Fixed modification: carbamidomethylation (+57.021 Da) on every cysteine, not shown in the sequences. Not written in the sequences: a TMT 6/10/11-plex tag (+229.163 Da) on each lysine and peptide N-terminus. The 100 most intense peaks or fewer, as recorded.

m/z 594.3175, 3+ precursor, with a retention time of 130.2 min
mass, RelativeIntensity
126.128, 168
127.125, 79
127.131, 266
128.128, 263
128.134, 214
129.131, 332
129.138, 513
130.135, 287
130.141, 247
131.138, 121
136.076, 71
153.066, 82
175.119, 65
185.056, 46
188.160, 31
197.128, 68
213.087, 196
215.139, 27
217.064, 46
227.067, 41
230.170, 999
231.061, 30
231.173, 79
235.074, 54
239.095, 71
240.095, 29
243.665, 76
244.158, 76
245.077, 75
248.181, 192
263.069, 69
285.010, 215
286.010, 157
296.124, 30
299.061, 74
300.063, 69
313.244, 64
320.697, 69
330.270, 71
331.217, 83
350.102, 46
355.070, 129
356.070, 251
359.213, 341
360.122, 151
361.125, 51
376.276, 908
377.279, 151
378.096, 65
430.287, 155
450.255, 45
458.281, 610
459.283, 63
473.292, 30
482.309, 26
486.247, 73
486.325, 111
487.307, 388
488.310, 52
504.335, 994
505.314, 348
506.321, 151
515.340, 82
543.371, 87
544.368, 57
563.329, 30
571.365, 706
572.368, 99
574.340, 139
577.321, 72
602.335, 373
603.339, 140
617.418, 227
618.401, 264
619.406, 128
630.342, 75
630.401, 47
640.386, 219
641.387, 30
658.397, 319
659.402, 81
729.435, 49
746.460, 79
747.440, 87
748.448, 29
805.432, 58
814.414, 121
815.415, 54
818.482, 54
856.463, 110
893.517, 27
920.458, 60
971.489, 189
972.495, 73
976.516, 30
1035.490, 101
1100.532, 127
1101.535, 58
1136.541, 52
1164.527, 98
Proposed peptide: EVLSM[Oxidation]DDEIQK
Match probability: 99%
Theoretical neutral mass: 1779.9330 Da; Intensity explained: 70%; Backbone bonds with an ion: 10 of 10; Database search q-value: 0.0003; Organism: Homo sapiens; Observed mass: 1779.931 Da
Peak labels:
y1 +K	376.276
y2 +Q	504.335
y3 +I	617.418
y4 +E	746.460
y6 +DD	976.516
b1 +E	359.213
b2 +V	458.281
b3 +L	571.365
b4 +S	658.397
b5 +M[Oxidation]	805.432
b6 +D	920.458
b7 +D	1035.490
b8 +E	1164.527
y2-18	486.325
y2-17	487.307
y2-17^2	244.158
y4-17	729.435
b4-18	640.386
b6-64	856.463
b7-64	971.489
b8-64	1100.532
a1	331.217
a2	430.287
a3	543.371
a4	630.401
a8	1136.541
int(SM[Oxidation]-18)	217.064
int(DE-18)	227.067
int(DD)	231.061
int(SM[Oxidation])	235.074
int(DE)	245.077
int(M[Oxidation]D)	263.069
int(SM[Oxidation]D)	350.102
int(M[Oxidation]DD)	378.096
whole tag	230.170
reporter ion	126.128
reporter ion	127.125
reporter ion	127.131
reporter ion	128.128
reporter ion	128.134
reporter ion	129.131
reporter ion	129.138
reporter ion	130.135
reporter ion	130.141
reporter ion	131.138
whole tag isotope	231.173
y1 isotope	377.279
b2 isotope	459.283
y2-17 isotope	488.310
b3 isotope	572.368
b4-18 isotope	641.387
b4 isotope	659.402
b7-64 isotope	972.495
b8-64 isotope	1101.535

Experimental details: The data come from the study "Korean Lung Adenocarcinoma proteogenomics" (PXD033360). The sample originates from Homo sapiens. Experimental condition: material: lung tissue; clinical group: never-smoker lung adenocarcinoma without EGFR or ALK alteration; extract: tryptic peptides, high-pH reversed-phase fraction, global proteome; fraction: 15. The protein sample was treated with trypsin for digestion. The mass spectrometer used was Q Exactive, with HCD as the fragmentation method.